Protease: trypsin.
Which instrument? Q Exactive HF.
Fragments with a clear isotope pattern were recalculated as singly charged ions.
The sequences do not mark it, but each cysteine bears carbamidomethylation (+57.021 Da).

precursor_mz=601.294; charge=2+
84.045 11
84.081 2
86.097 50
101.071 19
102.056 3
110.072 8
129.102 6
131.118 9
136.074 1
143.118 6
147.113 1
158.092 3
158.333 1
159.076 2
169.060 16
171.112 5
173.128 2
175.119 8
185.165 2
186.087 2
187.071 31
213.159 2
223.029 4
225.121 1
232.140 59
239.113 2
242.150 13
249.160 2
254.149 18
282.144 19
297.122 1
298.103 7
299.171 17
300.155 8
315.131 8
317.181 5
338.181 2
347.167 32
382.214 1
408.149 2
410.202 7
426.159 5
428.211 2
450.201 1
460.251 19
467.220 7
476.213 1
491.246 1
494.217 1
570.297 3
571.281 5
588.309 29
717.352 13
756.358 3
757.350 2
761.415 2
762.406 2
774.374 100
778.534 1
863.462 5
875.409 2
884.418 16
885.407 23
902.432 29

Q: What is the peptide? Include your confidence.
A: EGLQGEQIDGR, probability 99%

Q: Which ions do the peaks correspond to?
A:
175.119 y1 +R
232.140 y2 +G
347.167 y3 +D
460.251 y4 +I
588.309 y5 +Q
717.352 y6 +E
774.374 y7 +G
902.432 y8 +Q
187.071 b2 +EG
300.155 b3 +L
428.211 b4 +Q
158.092 y1-NH3
570.297 y5-H2O
571.281 y5-NH3
756.358 y7-H2O
757.350 y7-NH3
884.418 y8-H2O
885.407 y8-NH3
169.060 b2-H2O
282.144 b3-H2O
410.202 b4-H2O
467.220 b5-H2O
102.056 a1
159.076 a2
143.118 int GL-CO
171.112 int GL
186.087 int QG
242.150 int LQ
297.122 int QGE-H2O
299.171 int GLQ
315.131 int QGE
84.045 E-H2O immonium
86.097 L/I immonium
101.071 Q immonium

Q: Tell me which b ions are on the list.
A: b2, b3 and b4.

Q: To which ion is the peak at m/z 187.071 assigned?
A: The peak at m/z 187.071 is the ion b2, which here means the first 2 residues (EG), charge 1+.

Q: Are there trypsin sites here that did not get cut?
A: No.

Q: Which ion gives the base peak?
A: The identity of the m/z 774.374 peak is y7: the last 7 residues (GEQIDGR), charge 1+.